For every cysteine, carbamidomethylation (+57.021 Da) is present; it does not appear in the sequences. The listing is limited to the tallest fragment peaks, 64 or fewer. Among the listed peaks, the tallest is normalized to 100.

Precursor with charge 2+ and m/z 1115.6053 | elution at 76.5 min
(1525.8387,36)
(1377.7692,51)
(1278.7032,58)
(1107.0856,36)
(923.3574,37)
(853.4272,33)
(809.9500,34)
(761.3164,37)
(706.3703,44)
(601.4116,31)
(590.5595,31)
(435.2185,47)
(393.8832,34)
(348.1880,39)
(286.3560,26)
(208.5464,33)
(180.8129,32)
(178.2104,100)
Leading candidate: GVDLDLPRDALIVFTGLSGSGK
Match probability: 60%
Identified fragments: y4 (348.1880), y5 (435.2185), y8 (706.3703), b12 (1278.7032), b13 (1377.7692), p-NH3^2+ (1107.0856)

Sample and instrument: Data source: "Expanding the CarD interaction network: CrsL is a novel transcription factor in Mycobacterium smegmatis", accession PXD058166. Source species: Mycolicibacterium smegmatis. FLAG pull-downs were used to find interaction partners of the essential transcription factor CarD and of ApeB in Mycobacterium smegmatis. Eluates from CarD-FLAG, ApeB-FLAG and untagged wild-type strains were analysed at exponential and stationary growth phase, one run each. Recorded for this sample: material: cells; genotype: CarD-FLAG; treatment: anhydrotetracycline induction; dose: 1 ng/mL anhydrotetracycline; time: exponential phase (6 h); medium: Middlebrook 7H9 with 0.2% glycerol and 0.05% Tween 80; extract: anti-FLAG immunoprecipitation eluate. Digestion was done with trypsin. Spectra were recorded on Orbitrap Fusion Lumos using HCD fragmentation.